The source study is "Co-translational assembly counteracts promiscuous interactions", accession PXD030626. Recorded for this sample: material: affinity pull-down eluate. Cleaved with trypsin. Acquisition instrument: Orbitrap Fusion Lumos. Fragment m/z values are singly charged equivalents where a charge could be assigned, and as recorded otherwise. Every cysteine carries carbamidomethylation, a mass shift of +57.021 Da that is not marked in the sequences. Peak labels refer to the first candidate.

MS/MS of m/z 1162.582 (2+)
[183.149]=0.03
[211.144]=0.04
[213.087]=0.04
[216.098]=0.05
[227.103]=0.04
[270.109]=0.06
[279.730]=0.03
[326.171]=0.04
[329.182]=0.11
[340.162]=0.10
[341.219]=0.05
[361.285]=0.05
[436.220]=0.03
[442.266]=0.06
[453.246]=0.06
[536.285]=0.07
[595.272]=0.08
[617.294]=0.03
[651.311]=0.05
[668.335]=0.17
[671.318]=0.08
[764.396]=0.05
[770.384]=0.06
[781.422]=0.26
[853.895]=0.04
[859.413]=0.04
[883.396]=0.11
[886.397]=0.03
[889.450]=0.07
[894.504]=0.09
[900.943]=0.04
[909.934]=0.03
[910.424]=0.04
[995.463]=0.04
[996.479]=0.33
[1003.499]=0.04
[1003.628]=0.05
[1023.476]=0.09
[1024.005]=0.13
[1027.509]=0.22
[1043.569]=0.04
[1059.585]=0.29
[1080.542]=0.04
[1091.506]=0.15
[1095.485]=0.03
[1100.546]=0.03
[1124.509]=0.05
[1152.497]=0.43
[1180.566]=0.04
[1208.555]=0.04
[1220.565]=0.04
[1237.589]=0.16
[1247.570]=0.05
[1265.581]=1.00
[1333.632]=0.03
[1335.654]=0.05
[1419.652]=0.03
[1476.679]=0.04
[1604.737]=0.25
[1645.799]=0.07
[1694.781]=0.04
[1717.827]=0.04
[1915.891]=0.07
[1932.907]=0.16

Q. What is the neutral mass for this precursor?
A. 2323.149 Da, found by subtracting 1.00728 from the m/z and multiplying the difference by 2.

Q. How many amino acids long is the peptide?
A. Peptide length = 21 residues.

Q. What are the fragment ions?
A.
1059.585,y_10
270.109,b_3
595.272,b_6
886.397,b_8
1152.497,b_10
1265.581,b_11
1419.652,b_13
1476.679,b_14
1604.737,b_15
1717.827,b_16
859.413,b_16 2+
909.934,b_17 2+
1932.907,b_18
1247.570,b_11-H2O
900.943,b_17-H2O 2+
1915.891,b_18-NH3
1124.509,a_10
1237.589,a_11
183.149,internal-IP-CO
211.144,internal-IP
213.087,internal-PD
216.098,internal-TN
227.103,internal-PE
326.171,internal-PEV
329.182,internal-LTN
340.162,internal-PGGQ
341.219,internal-NLL
442.266,internal-LTNL
453.246,internal-PGGQL
617.294,internal-PEVYQ

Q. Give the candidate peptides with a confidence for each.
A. GPDPEVYQHEIPGGQLTNLLF
Probability: 99%

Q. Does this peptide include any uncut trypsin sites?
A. None were missed.